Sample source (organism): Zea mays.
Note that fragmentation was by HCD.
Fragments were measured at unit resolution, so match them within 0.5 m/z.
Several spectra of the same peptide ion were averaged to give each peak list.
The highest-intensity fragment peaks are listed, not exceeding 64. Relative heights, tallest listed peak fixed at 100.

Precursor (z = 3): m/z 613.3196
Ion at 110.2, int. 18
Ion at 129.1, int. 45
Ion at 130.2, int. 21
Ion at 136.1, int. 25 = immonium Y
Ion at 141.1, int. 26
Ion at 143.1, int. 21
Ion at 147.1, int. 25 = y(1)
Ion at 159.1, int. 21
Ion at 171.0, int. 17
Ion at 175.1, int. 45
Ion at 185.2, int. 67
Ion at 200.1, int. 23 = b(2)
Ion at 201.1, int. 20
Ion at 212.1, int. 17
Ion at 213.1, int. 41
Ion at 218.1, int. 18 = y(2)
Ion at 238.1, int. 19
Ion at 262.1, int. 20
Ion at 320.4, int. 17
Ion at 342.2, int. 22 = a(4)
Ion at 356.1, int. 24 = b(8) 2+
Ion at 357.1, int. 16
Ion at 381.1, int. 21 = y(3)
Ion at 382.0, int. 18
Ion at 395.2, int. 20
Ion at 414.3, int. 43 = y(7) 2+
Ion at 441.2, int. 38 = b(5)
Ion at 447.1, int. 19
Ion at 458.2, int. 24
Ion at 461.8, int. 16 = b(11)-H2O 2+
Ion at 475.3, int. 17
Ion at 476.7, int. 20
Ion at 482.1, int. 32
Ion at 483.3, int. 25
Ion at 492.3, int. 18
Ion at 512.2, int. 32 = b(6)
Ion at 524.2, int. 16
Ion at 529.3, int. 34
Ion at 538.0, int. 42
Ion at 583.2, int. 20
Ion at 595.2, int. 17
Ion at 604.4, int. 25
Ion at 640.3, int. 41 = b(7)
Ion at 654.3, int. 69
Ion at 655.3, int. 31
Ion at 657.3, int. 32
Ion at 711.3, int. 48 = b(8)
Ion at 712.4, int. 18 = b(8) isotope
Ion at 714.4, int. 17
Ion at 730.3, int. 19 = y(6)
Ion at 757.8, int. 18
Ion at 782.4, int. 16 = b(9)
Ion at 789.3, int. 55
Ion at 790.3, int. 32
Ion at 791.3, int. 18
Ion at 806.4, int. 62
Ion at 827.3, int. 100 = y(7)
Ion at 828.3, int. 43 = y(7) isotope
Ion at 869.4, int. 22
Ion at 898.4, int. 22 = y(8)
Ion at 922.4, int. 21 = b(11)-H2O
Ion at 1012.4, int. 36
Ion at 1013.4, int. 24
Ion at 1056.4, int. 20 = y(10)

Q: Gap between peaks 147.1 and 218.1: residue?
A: A residue mass of 71.0, that of alanine (A), matches the observed gap of 71.0.

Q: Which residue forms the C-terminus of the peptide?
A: It is lysine (K).

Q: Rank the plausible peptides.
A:
1. KAIGAAQAAGTAPDAYYAK [secure, 99%]

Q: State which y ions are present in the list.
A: y1, y2, y3, y6, y7, y8 and y10.

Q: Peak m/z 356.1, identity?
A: Identity of m/z 356.1: b(8) 2+ - the first 8 residues (KAIGAAQA), charge 2+.

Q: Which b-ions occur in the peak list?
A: b2, b5, b6, b7, b8 and b9.